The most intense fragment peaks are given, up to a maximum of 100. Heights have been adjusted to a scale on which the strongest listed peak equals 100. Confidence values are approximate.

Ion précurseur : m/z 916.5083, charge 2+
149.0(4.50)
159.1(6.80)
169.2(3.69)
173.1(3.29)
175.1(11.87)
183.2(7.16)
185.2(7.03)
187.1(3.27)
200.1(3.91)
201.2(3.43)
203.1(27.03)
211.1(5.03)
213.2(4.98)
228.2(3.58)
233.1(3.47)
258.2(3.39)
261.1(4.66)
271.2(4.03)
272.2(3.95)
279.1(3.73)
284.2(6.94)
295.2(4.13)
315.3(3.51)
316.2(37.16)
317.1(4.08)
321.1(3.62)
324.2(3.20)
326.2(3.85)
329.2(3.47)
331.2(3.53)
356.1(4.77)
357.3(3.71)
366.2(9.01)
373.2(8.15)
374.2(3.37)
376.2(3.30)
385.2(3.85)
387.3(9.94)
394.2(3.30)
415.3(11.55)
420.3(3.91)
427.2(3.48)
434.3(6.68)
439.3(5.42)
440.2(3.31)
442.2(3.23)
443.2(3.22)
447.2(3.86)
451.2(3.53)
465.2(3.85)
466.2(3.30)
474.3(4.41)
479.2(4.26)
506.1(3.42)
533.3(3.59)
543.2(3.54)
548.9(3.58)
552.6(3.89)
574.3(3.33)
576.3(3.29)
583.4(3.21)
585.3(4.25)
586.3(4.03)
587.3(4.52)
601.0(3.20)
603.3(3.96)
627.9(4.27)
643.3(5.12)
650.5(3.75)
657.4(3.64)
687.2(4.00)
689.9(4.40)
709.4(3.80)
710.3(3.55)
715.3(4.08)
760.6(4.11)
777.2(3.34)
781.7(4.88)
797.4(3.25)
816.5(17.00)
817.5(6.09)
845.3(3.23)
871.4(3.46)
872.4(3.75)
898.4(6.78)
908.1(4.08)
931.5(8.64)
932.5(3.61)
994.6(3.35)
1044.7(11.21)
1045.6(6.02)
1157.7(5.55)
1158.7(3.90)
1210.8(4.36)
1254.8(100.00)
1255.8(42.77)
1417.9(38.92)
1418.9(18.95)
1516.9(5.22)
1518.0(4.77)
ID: MALVYPIIDTQLTPTR
Chance of being right: 0.99
Modified residues: none; Elemental formula: C83H138N20O24S; Calculated monoisotopic mass: 1830.9914 Da; Precursor error: +5.8 ppm; Bond coverage: 11 of 15; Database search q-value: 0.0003; Source protein: Uncharacterized protein (Tb06.4F7.170, Q586B1); Residues: 76-91; Residues whose order the peaks leave open: M1-A2, T10-Q11, P14-R16
Peak identities: y11 (1254.8), y11 13C (1255.8), y12 (1417.9), b3 (316.2), b2 (203.1), y12 13C (1418.9), y7 (816.5), a2 or y1 (175.1), b4 (415.3), y9 (1044.7), a4 (387.3), y8 (931.5), y3 (373.2), b2-H2O (185.2), y7 13C (817.5), y9 13C (1045.6), y10 (1157.7), y13 (1516.9), y13 13C (1518.0), y5 (587.3), y4 (474.3), a7 (760.6), y10 13C (1158.7), b6-H2O (657.4), y8 13C (932.5), y2-H2O (258.2)

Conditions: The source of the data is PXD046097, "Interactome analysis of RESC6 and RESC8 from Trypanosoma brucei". Sample from Trypanosoma brucei. Recorded for this sample: strain: procyclic form 29-13; material: mitochondrial extract; extract: streptavidin pulldown of biotinylated proteins; genotype: RESC6-TurboID, RESC14 RNAi. The peptides come from proteins digested with trypsin. Mass spectrometer Orbitrap Fusion Lumos, fragmentation HCD. Fragment m/z values are accurate only to about 0.5.